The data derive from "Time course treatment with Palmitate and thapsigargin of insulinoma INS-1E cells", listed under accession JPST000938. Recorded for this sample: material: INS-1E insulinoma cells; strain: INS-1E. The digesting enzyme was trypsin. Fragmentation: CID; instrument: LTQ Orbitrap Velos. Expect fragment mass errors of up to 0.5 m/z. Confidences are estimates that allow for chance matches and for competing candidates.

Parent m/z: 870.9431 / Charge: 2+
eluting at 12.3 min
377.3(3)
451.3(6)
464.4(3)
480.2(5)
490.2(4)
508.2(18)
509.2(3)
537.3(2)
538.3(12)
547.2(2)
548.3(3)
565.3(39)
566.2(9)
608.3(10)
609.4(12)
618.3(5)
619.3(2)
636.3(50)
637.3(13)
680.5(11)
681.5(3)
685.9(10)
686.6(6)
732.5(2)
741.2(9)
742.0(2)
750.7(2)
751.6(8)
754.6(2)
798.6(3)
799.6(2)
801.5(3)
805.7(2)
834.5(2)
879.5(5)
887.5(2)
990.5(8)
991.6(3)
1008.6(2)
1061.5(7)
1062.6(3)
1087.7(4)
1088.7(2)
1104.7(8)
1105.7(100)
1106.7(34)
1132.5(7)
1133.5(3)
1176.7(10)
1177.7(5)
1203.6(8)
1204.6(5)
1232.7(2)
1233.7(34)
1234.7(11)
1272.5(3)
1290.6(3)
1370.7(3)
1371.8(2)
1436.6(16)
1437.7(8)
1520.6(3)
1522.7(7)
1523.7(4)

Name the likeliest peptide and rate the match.
1. (ac)-AEQHGAPEQAAASK(itraq8): 99%

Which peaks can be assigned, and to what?
451.3: y1 | 480.2: a4 | 490.2: b4-18 | 508.2: b4 | 509.2: b4 13C | 537.3: a5 | 538.3: y2 | 547.2: b5-18 | 548.3: b5-17 | 565.3: b5 | 566.2: b5 13C | 608.3: a6 | 609.4: y3 | 618.3: b6-18 | 636.3: b6 | 637.3: b6 13C | 680.5: y4 | 681.5: y4 13C | 685.9: y11^2 | 741.2: y12-18^2 | 751.6: y5 | 879.5: y6 | 1008.6: y7 | 1061.5: b10 | 1062.6: b10 13C | 1087.7: y8-18 | 1105.7: y8 | 1106.7: y8 13C | 1132.5: b11 | 1133.5: b11 13C | 1176.7: y9 | 1177.7: y9 13C | 1203.6: b12 | 1204.6: b12 13C | 1233.7: y10 | 1234.7: y10 13C | 1272.5: b13-18 | 1290.6: b13 | 1370.7: y11 | 1371.8: y11 13C